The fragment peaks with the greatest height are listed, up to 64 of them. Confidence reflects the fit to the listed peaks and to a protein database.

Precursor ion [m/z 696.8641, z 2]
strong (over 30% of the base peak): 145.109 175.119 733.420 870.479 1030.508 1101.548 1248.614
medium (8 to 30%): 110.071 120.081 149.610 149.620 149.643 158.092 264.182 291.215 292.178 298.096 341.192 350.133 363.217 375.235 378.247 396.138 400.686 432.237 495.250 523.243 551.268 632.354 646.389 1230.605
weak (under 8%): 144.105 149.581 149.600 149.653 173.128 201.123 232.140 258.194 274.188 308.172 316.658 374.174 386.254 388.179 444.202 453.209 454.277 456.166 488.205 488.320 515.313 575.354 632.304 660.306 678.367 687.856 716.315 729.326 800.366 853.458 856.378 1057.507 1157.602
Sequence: (+144.10)-FAC(+57.02)HSASLTVR (99%)
Elemental formula: C57[13C]3H97N18[15N]O17S | Protein: Non-POU domain-containing octamer-binding protein (Nono, Q99K48) | Location: 145-155 | Protein's organism: Mus musculus | Stretches of unproven order: none
Annotation:
y1	175.12
y2	274.19
y3	375.24
y4	488.32
y5	575.35
y6	646.39
y7	733.42
y8	870.48
y9	1030.51
y10	1101.55
b1	292.18
b2	363.22
b3	523.24
b4	660.31
b5++	374.17
b7++	453.21
y1-NH3	158.09
y8-NH3	853.46
b5-H2O	729.33
b6-H2O	800.37
b6-H2O++	400.69
b7-H2O++	444.20
a1	264.18
a3	495.25
precursor-H2O++	687.86
SL-CO internal	173.13
SL internal	201.12
C(+57.02)H internal	298.10
AC(+57.02)HS internal	456.17
H immonium	110.07
F immonium	120.08
intact tag	145.11

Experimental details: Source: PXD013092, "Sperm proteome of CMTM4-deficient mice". The sample was prepared from Mus musculus. Conditions of this sample: material: sperm; itraq mix: Cmtm4 knockout and wild type. The digest was prepared with trypsin. Spectra were acquired on Q Exactive.